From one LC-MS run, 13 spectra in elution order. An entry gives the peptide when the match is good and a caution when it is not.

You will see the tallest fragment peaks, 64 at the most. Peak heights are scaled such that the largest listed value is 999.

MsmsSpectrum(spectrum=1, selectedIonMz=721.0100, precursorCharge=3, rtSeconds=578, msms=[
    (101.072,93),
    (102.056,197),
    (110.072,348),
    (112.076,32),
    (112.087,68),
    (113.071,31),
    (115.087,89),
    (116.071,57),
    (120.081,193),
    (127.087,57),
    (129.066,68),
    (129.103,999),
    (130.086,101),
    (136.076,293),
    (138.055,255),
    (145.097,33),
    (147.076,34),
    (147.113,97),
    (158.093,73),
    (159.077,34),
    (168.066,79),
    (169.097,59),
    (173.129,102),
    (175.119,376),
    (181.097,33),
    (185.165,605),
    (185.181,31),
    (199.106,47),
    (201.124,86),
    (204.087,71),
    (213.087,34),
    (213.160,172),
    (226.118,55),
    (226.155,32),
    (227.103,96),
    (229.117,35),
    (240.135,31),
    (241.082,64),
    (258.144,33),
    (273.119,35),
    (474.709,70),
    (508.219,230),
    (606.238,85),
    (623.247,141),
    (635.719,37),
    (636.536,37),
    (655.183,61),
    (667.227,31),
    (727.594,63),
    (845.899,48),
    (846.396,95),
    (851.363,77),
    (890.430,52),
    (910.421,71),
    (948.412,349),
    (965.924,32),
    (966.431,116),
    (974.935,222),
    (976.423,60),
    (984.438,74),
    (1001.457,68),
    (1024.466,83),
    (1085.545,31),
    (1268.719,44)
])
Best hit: LVEESREKNQPEVDMSDR, 99%
Modifications: none; Precursor error: -1.6 ppm; Cleavages seen: 10 of 17; Source protein: Ras suppressor protein 1 (RSU1, Q15404); Protein's organism: Homo sapiens
Assignments:
ion	m/z
imm. Q	101.072
imm. E	102.056
imm. R-NH3	112.087
y1-NH3	158.093
y1	175.119
a2	185.165
b2	213.160
y2-NH3	273.119
y8++	474.709
y4	508.219
y5	623.247
y14++	845.899
y14++ isotope	846.396
y7	851.363
y15++	910.421
y8	948.412
y16-H2O++	965.924
y16-NH3++	966.431
y16++	974.935
y17++	1024.466
b9	1085.545

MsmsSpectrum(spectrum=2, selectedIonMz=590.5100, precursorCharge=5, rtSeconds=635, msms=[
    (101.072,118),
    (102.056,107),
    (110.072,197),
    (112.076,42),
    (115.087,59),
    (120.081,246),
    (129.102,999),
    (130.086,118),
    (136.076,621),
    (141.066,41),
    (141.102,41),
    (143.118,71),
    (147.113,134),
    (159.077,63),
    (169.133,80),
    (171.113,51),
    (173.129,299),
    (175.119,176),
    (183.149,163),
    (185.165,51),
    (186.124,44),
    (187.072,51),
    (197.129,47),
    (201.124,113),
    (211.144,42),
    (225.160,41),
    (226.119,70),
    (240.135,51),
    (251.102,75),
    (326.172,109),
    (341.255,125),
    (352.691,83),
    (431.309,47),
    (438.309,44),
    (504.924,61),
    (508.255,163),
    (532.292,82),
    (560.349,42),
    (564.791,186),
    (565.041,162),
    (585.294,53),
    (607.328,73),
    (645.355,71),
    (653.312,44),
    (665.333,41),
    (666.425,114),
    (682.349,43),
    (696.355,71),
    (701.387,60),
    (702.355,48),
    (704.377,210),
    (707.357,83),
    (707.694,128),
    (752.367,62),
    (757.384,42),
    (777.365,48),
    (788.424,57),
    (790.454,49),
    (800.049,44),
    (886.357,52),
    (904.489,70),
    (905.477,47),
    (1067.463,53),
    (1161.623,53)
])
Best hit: KLVPLDYGEDDKNATKGTVNTEEKRK, 99%
Modifications: none; Precursor error: -3.9 ppm; Cleavages seen: 13 of 25; Source protein: RNA-binding protein 25 (RBM25, P49756); Protein's organism: Homo sapiens
Assignments:
ion	m/z
imm. E	102.056
y1-H2O	129.102
y1-NH3	130.086
imm. Y	136.076
y1	147.113
b4-NH3++	211.144
b2-NH3	225.160
PLD internal	326.172
b3	341.255
y3	431.309
b4	438.309
y4	560.349
y11++	645.355
b6	666.425
b19+++	682.349
y19+++	707.357
y19+++ isotope	707.694
y14++	788.424
y6	790.454
y21+++	800.049
y7	904.489
y10	1161.623

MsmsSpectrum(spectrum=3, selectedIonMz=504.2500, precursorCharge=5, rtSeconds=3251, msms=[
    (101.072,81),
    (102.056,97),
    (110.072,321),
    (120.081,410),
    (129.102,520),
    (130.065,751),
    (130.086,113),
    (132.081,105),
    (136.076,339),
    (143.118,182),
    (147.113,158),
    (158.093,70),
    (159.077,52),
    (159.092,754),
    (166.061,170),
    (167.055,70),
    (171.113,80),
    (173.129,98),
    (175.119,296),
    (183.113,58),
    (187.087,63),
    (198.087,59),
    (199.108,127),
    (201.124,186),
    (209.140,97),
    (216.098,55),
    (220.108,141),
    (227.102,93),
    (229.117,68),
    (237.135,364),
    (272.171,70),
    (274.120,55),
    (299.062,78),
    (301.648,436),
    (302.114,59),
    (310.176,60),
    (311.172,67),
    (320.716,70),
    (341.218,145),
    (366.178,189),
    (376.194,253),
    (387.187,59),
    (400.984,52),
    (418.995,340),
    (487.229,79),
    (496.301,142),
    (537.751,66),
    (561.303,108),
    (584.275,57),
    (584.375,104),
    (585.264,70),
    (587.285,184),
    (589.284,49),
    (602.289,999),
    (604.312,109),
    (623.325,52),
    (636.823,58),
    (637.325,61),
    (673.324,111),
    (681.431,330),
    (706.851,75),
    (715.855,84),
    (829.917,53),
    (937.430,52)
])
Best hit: VHELKEHN[Deamidated]GQVTGIDWAPESNR, 80%; VHELKEHNGQ[Deamidated]VTGIDWAPESNR, 10%
Source protein: Actin-related protein 2/3 complex subunit 1B (ARPC1B, O15143); Protein's organism: Homo sapiens
Assignments (top candidate):
ion	m/z
imm. Q	101.072
imm. E	102.056
imm. H	110.072
GI-CO internal	143.118
y1-NH3	158.093
TG internal	159.077
imm. W	159.092
GI internal	171.113
VT-CO internal	173.129
y1	175.119
VT-H2O internal	183.113
PE-CO internal	199.108
VT internal	201.124
a2	209.140
PE internal	227.102
ID internal	229.117
b2	237.135
DW-CO internal	274.120
y5++	301.648
DW internal	302.114
b3	366.178
y3	376.194
TGID internal	387.187
y4-H2O	487.229
y5-H2O	584.275
y5-NH3	585.264
b10++	587.285
y5	602.289
b11++	636.823
b11++ isotope	637.325
y6	673.324
b13-H2O++	706.851
b13++	715.855
b15++	829.917

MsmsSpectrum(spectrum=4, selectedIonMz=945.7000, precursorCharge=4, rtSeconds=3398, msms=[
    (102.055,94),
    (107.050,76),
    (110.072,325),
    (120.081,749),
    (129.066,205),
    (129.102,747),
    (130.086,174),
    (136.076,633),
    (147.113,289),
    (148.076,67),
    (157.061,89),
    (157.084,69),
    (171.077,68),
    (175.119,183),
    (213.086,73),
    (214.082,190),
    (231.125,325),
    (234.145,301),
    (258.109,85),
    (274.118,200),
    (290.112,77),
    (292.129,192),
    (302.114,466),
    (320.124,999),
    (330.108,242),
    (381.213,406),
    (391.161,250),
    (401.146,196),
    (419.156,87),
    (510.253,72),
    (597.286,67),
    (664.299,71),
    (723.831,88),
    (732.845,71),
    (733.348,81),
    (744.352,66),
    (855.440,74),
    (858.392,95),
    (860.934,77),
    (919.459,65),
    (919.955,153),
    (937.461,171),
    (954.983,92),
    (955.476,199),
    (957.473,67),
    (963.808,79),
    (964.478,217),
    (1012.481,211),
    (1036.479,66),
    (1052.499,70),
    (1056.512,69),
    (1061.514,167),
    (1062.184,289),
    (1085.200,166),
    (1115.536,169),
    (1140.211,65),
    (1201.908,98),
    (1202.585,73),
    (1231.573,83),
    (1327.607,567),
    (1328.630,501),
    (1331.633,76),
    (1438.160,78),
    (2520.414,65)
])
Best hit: [Acetyl]-M[Oxidation]SSYAFFVQTC[Carbamidomethyl]REEHKKKHPDASVNFSEFSK, 95%
Modifications: acetylation on the N-terminus, oxidation on M1 and carbamidomethylation on C11; Precursor error: +5.3 ppm; Cleavages seen: 15 of 30; Source protein: High mobility group protein B1 (HMGB1, P09429); Protein's organism: Homo sapiens
Assignments:
ion	m/z
imm. E	102.055
imm. H	110.072
imm. F	120.081
y1-H2O	129.102
y1-NH3	130.086
imm. Y	136.076
y1	147.113
b2-CH4SO	213.086
y2	234.145
y3	381.213
y4	510.253
y5	597.286
y12++	664.299
y13-H2O++	723.831
y13++	732.845
y13++ isotope	733.348
y6	744.352
y7	858.392
y15++	860.934
y8	957.473
y25+++	1012.481
y26+++	1061.514
y27+++	1085.200
y10	1115.536
y12	1327.607

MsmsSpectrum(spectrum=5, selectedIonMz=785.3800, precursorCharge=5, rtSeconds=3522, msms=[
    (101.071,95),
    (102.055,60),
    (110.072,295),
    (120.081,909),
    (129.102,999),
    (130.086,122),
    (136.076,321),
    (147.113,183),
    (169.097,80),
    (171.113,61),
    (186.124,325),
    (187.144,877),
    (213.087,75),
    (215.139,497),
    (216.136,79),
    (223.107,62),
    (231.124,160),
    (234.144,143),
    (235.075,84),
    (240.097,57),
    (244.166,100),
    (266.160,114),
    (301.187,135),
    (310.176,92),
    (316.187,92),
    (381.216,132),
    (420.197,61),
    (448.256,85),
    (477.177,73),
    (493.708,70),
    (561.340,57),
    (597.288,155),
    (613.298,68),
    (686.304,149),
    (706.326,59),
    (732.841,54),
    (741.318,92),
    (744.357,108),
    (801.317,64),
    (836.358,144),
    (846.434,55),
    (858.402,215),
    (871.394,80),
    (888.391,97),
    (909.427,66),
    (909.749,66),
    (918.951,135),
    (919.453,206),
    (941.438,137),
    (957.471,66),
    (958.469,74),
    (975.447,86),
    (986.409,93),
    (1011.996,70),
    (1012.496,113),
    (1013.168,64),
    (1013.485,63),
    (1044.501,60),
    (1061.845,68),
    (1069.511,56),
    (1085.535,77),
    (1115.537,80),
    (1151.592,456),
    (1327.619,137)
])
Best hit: GKM[Oxidation]SSYAFFVQTC[Carbamidomethyl]REEHKKKHPDASVNFSEFSK, 90%
Modifications: oxidation on M3 and carbamidomethylation on C13; Precursor error: +1.8 ppm; Cleavages seen: 14 of 32; Source protein: High mobility group protein B1 (HMGB1, P09429); Protein's organism: Homo sapiens
Assignments:
ion	m/z
imm. Q	101.071
imm. E	102.055
imm. H	110.072
imm. F	120.081
y1-H2O	129.102
y1-NH3	130.086
imm. Y	136.076
y1	147.113
b2-NH3	169.097
b2	186.124
y2-H2O	216.136
y2	234.144
y3	381.216
y5	597.288
y13++	732.841
b7	741.318
y6	744.357
y7	858.402
b8	888.391
y8	957.471
y8 isotope	958.469
y25+++	1012.496
y9	1044.501
y10	1115.537
y12	1327.619

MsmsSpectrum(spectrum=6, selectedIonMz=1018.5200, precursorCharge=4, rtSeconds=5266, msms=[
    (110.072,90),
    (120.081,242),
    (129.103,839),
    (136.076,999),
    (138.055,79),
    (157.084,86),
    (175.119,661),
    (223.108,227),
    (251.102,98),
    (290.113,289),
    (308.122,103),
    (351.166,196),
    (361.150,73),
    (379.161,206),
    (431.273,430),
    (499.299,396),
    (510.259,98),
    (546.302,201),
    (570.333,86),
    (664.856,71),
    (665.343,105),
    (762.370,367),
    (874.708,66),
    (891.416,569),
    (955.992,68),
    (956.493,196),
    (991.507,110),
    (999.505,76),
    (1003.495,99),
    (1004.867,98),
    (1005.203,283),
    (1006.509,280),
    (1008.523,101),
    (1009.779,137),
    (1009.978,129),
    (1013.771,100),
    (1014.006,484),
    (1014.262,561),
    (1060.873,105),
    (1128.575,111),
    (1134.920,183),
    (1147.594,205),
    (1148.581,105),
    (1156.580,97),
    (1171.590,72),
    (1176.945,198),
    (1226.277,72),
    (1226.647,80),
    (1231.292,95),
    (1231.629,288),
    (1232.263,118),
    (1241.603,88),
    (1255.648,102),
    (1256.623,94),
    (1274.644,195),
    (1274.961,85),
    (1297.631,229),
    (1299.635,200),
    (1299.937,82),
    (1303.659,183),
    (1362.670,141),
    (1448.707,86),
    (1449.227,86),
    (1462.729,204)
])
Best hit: YSGAYGASVSDEELKRRVAEELALEQAKKESEDQKR with an M+1 precursor, 90%
Modifications: none; Cleavages seen: 15 of 35; Source protein: MICOS complex subunit MIC19 (CHCHD3, Q9NX63); Protein's organism: Homo sapiens
Assignments:
ion	m/z
imm. Y	136.076
y1	175.119
a2	223.108
b2	251.102
b3-H2O	290.113
b3	308.122
a4	351.166
b4-H2O	361.150
b4	379.161
y3	431.273
y8++	510.259
y4	546.302
y11-H2O++	664.856
y11-NH3++	665.343
y6	762.370
y7	891.416
y25+++	1004.867
y25+++ isotope	1005.203
parent-H2O++++	1013.771
parent-NH3++++	1014.006
parent-NH3++++ isotope	1014.262
y9	1147.594
y31+++	1176.945
y32+++	1231.292
y32+++ isotope	1231.629
b23++	1241.603
b34+++	1256.623
b25++	1362.670

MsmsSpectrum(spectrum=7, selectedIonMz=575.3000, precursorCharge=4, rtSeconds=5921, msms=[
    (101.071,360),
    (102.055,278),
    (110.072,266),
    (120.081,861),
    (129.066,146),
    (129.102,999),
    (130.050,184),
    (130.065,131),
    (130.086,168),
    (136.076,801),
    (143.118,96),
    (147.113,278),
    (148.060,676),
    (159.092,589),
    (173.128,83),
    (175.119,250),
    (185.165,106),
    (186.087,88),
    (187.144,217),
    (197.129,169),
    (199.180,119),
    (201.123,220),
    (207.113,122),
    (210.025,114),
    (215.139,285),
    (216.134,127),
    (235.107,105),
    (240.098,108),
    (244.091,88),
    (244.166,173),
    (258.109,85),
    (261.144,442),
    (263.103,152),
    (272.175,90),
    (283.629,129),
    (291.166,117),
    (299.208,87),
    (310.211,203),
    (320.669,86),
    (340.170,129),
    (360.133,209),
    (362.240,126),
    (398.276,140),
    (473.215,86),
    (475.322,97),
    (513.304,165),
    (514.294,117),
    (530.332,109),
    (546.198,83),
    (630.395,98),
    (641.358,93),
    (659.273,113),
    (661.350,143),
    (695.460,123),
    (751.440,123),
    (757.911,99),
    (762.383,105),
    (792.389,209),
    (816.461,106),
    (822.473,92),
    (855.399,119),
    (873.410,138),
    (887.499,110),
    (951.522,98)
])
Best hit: KGIVDQSQQAYQEAFEISKK with an M+1 precursor, 90%
Modifications: none; Cleavages seen: 10 of 19; Source protein: 14-3-3 protein zeta/delta (YWHAZ, P63104); Protein's organism: Homo sapiens
Assignments:
ion	m/z
imm. Q	101.071
imm. E	102.055
imm. F	120.081
y1-H2O	129.102
y1-NH3	130.086
imm. Y	136.076
y1	147.113
b3	299.208
y3	362.240
b4	398.276
y4	475.322
b5	513.304
b6	641.358
y6	751.440
y7	822.473
y8	951.522

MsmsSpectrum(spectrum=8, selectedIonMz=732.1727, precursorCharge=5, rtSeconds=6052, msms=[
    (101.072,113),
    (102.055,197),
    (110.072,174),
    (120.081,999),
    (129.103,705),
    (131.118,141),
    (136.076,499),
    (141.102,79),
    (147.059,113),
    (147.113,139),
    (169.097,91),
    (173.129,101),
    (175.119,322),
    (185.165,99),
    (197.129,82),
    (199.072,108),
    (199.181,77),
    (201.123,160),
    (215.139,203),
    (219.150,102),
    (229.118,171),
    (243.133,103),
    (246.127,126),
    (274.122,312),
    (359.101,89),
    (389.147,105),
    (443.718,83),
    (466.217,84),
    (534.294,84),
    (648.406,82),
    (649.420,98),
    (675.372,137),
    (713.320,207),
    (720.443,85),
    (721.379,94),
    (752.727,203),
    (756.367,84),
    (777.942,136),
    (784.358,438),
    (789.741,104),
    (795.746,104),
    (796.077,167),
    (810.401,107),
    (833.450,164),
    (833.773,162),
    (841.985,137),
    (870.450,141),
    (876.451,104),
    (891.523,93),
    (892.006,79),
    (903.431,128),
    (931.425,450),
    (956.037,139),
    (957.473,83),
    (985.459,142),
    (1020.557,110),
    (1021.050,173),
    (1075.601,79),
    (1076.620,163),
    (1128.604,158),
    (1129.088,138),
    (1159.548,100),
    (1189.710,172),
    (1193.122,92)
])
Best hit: EGRPSGEAFVELESEEEVKLALKKDRETMGHR, 90%
Modifications: none; Precursor error: +0.2 ppm; Cleavages seen: 15 of 31; Source protein: Heterogeneous nuclear ribonucleoprotein H2 (HNRNPH2, P55795); Protein's organism: Homo sapiens
Assignments:
ion	m/z
a1	102.055
imm. H	110.072
imm. F	120.081
y1	175.119
VE-CO internal	201.123
EL-CO internal	215.139
VE internal	229.118
EL internal	243.133
y7++	443.718
b9++	466.217
b7	713.320
y12++	721.379
y19+++	752.727
a8	756.367
y13++	777.942
b8	784.358
y20+++	795.746
y20+++ isotope	796.077
y21+++	833.450
y14++	841.985
y22+++	876.451
y15++	891.523
a9	903.431
b9	931.425
y16++	956.037
y17++	1020.557
y17++ isotope	1021.050
y19++	1128.604
b11	1159.548
y20++	1193.122

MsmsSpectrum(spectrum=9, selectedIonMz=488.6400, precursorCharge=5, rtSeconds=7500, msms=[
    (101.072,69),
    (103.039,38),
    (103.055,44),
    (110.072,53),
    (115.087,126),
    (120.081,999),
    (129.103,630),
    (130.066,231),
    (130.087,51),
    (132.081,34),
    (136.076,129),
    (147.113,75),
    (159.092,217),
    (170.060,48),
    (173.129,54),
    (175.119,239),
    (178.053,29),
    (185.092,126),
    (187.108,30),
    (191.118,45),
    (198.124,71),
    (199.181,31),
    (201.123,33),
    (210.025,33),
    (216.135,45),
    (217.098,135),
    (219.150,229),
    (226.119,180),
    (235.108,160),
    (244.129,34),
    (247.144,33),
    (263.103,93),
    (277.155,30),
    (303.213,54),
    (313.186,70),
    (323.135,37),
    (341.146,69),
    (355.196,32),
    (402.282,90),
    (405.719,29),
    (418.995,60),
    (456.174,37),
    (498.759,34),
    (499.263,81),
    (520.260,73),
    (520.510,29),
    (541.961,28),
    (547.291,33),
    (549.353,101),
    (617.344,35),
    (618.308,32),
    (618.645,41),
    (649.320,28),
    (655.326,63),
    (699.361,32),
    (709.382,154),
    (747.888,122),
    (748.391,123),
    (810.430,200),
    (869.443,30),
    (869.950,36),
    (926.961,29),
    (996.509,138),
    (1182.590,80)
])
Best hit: VFDPQN[Deamidated]DKPSKWWTC[Carbamidomethyl]FVKR, 80%; VFDPQ[Deamidated]NDKPSKWWTC[Carbamidomethyl]FVKR, 5%
Source protein: Actin-related protein 2/3 complex subunit 3 (ARPC3, O15145); Protein's organism: Homo sapiens
Assignments (top candidate):
ion	m/z
imm. Q	101.072
imm. F	120.081
imm. W	159.092
y1	175.119
PS internal	185.092
PQ-CO internal	198.124
SK internal	216.135
a2	219.150
PQ internal	226.119
FD-CO internal	235.108
DK internal	244.129
b2	247.144
FD internal	263.103
y2	303.213
KPS internal	313.186
DPQ internal	341.146
y5++	355.196
y3	402.282
y6++	405.719
DPQN[Deamidated] internal	456.174
y7++	498.759
PSKW internal	499.263
y4	549.353
y14+++	618.308
y14+++ isotope	618.645
y10++	699.361
y5	709.382
y11++	747.888
y11++ isotope	748.391
y6	810.430
y13++	869.443
y13++ isotope	869.950
y14++	926.961
y7	996.509
y8	1182.590

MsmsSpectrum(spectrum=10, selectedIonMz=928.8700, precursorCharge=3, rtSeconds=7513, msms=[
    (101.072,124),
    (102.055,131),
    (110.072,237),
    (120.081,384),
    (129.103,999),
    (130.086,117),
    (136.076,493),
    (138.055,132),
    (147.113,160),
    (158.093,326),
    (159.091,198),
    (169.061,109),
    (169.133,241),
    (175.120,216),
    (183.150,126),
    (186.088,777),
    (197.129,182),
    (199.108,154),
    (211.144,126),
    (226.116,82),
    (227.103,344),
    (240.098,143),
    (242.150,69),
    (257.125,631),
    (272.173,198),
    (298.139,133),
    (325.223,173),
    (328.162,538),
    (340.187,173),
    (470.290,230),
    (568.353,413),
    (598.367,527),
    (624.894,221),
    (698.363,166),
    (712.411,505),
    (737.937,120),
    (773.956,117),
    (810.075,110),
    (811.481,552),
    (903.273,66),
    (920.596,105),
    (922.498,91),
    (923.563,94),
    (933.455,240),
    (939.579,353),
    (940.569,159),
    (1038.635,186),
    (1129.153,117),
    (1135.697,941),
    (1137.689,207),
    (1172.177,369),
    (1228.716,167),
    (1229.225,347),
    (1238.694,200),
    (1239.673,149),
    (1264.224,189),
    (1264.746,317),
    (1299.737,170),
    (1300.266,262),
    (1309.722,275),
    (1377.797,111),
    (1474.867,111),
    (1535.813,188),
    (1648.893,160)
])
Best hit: NAAALSQALRLEAPELPVKVNPTKPR with an M+1 precursor, 90%
Modifications: none; Cleavages seen: 16 of 25; Source protein: Selenoprotein H (SELENOH, Q8IZQ5); Protein's organism: Homo sapiens
Assignments:
ion	m/z
imm. Q	101.072
imm. E	102.055
a2	158.093
b2-NH3	169.061
PV-CO internal	169.133
y1	175.120
LP-CO internal	183.150
b2	186.088
PV internal	197.129
PT internal	199.108
LP internal	211.144
PE internal	227.103
b3-NH3	240.098
b3	257.125
y2	272.173
EAP internal	298.139
PVK internal	325.223
b4	328.162
PEL internal	340.187
y8++	470.290
y10++	568.353
y5	598.367
y11++	624.894
y6	712.411
y13++	737.937
y7	811.481
y8	939.579
y9	1038.635
y10	1135.697
y21++	1172.177
y22++	1228.716
y22++ isotope	1229.225
b12	1238.694
y23++	1264.224
y24++	1299.737
b13	1309.722
y12	1377.797
y13	1474.867
b15	1535.813
b16	1648.893

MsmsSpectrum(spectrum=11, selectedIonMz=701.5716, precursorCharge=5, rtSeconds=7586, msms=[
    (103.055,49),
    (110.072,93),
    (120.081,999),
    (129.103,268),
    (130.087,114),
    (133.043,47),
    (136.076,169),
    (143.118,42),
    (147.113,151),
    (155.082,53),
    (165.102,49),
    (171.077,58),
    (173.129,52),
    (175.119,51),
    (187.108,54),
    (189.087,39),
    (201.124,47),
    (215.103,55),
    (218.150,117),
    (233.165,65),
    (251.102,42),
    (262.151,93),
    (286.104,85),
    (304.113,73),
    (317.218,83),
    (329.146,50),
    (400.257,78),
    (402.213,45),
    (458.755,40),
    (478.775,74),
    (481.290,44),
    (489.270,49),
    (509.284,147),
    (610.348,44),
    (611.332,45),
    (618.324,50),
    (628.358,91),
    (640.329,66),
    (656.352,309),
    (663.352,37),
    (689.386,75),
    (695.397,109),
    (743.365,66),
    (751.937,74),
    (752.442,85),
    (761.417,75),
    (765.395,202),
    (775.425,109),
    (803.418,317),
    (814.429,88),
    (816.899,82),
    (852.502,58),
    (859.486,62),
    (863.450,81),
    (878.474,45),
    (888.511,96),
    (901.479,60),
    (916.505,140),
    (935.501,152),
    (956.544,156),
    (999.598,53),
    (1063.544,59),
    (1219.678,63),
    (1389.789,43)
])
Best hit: RPPSAFFLFC[Carbamidomethyl]SEYRPKIKGEHPGLSIGDVAK, 90%
Modifications: carbamidomethylation on C10; Precursor error: +0.9 ppm; Cleavages seen: 13 of 30; Source protein: High mobility group protein B1 (HMGB1, P09429); Protein's organism: Homo sapiens
Assignments:
ion	m/z
imm. H	110.072
imm. F	120.081
y1-H2O	129.103
y1-NH3	130.087
imm. C(cam)	133.043
imm. Y	136.076
y1	147.113
PG internal	155.082
DV-CO internal	187.108
y2-NH3	201.124
DV internal	215.103
y2	218.150
y3	317.218
b7++	402.213
b8++	458.755
y10++	478.775
a5	481.290
y5	489.270
b5	509.284
a6	628.358
y13++	640.329
b6	656.352
PSAFFL internal	663.352
y7	689.386
a7	775.425
b7	803.418
y22+++	814.429
y9	859.486
y23+++	863.450
a8	888.511
b8	916.505
y10	956.544

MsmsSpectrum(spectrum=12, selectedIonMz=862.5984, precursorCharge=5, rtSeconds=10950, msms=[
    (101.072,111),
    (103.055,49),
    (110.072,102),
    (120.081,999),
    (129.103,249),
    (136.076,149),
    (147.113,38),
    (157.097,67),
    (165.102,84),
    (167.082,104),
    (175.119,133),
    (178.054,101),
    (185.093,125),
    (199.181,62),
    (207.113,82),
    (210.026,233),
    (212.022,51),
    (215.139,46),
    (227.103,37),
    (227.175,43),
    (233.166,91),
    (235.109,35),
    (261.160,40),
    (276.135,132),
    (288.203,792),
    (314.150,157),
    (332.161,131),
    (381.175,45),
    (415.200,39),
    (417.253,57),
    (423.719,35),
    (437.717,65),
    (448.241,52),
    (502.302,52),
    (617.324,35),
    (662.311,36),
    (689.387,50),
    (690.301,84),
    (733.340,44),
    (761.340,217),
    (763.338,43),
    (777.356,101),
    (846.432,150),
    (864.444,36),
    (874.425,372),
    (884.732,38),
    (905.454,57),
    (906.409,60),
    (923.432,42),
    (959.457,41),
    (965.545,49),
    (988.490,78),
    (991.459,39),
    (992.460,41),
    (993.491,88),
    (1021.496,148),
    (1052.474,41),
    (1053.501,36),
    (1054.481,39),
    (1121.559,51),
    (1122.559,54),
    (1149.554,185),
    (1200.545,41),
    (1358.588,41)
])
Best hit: FRC[Carbamidomethyl]PEALFQPSFLGMESC[Carbamidomethyl]GIHETTFNSIM[Oxidation]KC[Carbamidomethyl]DVDIR, 85%
Modifications: carbamidomethylation on C3, carbamidomethylation on C18, oxidation on M29 and carbamidomethylation on C31; Precursor error: -0.3 ppm; Cleavages seen: 14 of 35
Assignments:
ion	m/z
imm. Q	101.072
imm. H	110.072
imm. F	120.081
PS-CO internal	157.097
PS-H2O internal	167.082
y1	175.119
PS internal	185.093
SF-CO internal	207.113
PE internal	227.103
LF-CO internal	233.166
SF internal	235.109
LF internal	261.160
FQ internal	276.135
y2	288.203
PSF-H2O internal	314.150
PSF internal	332.161
b6++	381.175
b7++	437.717
y4	502.302
y5	617.324
a5	662.311
b5	690.301
a6	733.340
b6	761.340
y6	777.356
a7	846.432
b7	874.425
y7	905.454
y16-CH4SO++	959.457
y8-CH4SO	988.490
y16++	991.459
b8	1021.496
y8	1052.474
a9	1121.559
a9 isotope	1122.559
b9	1149.554
y23++	1358.588

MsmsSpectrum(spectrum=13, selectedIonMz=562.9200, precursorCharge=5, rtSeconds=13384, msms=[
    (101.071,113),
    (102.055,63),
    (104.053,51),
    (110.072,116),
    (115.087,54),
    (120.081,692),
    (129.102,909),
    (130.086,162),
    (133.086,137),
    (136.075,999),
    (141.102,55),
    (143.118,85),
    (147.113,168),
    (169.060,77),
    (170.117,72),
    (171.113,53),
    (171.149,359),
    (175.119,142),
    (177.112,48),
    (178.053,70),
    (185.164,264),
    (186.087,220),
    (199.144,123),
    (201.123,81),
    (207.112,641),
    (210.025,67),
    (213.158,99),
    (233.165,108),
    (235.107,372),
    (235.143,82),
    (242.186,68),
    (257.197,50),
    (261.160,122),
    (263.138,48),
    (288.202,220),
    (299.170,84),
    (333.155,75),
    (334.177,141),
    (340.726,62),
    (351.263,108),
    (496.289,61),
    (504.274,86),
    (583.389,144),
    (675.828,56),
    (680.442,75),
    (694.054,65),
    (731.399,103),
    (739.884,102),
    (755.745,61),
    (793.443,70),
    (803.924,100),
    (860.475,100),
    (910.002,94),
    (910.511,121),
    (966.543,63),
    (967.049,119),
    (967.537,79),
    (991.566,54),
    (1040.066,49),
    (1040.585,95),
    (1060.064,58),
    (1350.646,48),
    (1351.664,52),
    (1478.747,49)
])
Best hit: AYVVLGQFLVLKKDEDLFREWLK with an M+1 precursor, 90%
Modifications: none; Cleavages seen: 12 of 22; Source protein: Barrier-to-autointegration factor (BANF1, O75531); Protein's organism: Homo sapiens
Assignments:
ion	m/z
imm. Q	101.071
imm. E	102.055
imm. F	120.081
y1-H2O	129.102
y1-NH3	130.086
imm. Y	136.075
LG-CO internal	143.118
y1	147.113
LG internal	171.113
VV-CO internal	171.149
VL-CO internal	185.164
GQ internal	186.087
VV internal	199.144
a2	207.112
VL internal	213.158
FL-CO internal	233.165
b2	235.107
YV-CO internal	235.143
y2-H2O	242.186
KK internal	257.197
FL internal	261.160
YV internal	263.138
LGQ internal	299.170
GQF internal	333.155
b3	334.177
y7++	496.289
y10++	675.828
b7	731.399
y11++	739.884
y12++	803.924
y13++	860.475
b16++	910.002
b16++ isotope	910.511
b17++	966.543
b17++ isotope	967.049
b9	991.566
b18++	1040.066
y10	1350.646
y11	1478.747

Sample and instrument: Species: Homo sapiens. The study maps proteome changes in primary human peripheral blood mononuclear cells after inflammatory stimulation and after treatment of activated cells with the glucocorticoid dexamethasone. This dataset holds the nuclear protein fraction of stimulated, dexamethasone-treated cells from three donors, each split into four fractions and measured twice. Conditions of this sample: material: peripheral blood mononuclear cells; treatment: inflammatory stimulation plus dexamethasone; extract: nuclear proteins; method: Q Exactive LC-MS/MS. The digestion used trypsin. The method of fragmentation was HCD.